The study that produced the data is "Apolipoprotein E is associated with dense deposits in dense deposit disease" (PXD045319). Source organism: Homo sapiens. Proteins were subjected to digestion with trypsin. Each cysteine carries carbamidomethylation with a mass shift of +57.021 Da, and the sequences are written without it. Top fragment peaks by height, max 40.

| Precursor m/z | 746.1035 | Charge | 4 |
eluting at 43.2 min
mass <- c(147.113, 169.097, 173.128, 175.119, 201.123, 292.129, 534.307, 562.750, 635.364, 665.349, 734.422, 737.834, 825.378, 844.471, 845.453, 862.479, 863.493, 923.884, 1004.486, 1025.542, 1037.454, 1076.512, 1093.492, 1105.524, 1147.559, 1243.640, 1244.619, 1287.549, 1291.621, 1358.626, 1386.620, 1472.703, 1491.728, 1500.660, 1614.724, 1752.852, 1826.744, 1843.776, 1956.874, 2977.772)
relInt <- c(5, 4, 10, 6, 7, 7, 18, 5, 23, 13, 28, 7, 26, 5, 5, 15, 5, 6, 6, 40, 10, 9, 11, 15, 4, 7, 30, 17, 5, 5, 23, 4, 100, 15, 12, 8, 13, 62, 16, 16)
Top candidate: RQATAHCPN(deam)SYVNNNDIYQVTPVYR (fairly confident)
Theoretical neutral mass: 2980.3886 Da
Precursor mass error: -1.2 ppm
Matched intensity: 57%
Residues the ladder does not order: R1-H6, P8-N9, N15-D16, V20-T21, P22-Y24
Interpreted peaks: 173.128 int(VT-28) | 175.119 y1 | 201.123 int(VT) | 292.129 int(YQ) | 534.307 y4 | 562.750 b10^2 | 665.349 b6 | 734.422 y6 | 825.378 b7 | 844.471 y7-18 | 845.453 y7-17 | 862.479 y7 | 1025.542 y8 | 1037.454 b9 | 1287.549 b11 | 1358.626 a12 | 1386.620 b12 | 1500.660 b13 | 1614.724 b14 | 1826.744 b16-17 | 1843.776 b16 | 1956.874 b17